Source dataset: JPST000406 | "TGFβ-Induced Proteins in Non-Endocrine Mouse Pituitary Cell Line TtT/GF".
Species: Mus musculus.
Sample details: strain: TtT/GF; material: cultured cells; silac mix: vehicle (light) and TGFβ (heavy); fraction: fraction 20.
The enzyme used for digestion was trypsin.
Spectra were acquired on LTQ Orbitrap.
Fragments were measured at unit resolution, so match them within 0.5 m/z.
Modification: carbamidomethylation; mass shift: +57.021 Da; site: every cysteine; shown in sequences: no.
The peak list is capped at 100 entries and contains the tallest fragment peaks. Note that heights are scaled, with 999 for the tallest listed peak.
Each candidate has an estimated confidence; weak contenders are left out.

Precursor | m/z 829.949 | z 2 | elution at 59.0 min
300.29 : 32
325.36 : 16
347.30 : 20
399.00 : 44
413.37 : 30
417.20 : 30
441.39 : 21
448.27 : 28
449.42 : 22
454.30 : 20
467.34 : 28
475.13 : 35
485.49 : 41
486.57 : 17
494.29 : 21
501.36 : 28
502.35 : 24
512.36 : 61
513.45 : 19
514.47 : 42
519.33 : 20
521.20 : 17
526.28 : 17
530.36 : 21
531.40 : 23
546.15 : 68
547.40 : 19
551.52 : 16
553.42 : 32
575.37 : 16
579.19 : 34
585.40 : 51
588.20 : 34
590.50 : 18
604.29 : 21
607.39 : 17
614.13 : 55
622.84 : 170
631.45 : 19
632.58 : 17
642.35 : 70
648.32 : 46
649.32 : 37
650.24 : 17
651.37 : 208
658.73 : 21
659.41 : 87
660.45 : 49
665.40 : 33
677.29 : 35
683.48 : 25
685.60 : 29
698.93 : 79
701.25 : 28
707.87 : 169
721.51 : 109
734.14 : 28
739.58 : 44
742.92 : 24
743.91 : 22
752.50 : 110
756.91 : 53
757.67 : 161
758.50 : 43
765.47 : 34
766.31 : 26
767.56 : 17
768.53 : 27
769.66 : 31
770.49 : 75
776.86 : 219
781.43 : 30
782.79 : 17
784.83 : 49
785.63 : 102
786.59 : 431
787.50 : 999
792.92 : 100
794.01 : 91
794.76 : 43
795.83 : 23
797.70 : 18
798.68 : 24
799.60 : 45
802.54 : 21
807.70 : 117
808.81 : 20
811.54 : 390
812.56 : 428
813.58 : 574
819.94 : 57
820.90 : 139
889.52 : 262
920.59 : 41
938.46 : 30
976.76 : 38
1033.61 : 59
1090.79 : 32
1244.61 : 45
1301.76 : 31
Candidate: MLLGPGGGSPAPATSLAR[Label:13C(6)], 99%
Backbone bonds with an ion: 9 of 17
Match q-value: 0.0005
Precursor neutral mass: 1657.883 Da
Fragment assignments: 347.30 is y3-H2O, 494.29 is b5-H2O, 512.36 is b5, 513.45 is b5 iso1, 553.42 is y5, 622.84 is y14++, 651.37 is y15++, 665.40 is b8-H2O, 683.48 is b8, 707.87 is y16++, 721.51 is y7, 752.50 is b9-H2O, 770.49 is b9, 820.90 is parent-H2O++, 889.52 is y9, 920.59 is b11-H2O, 938.46 is b11, 1033.61 is y11, 1301.76 is y15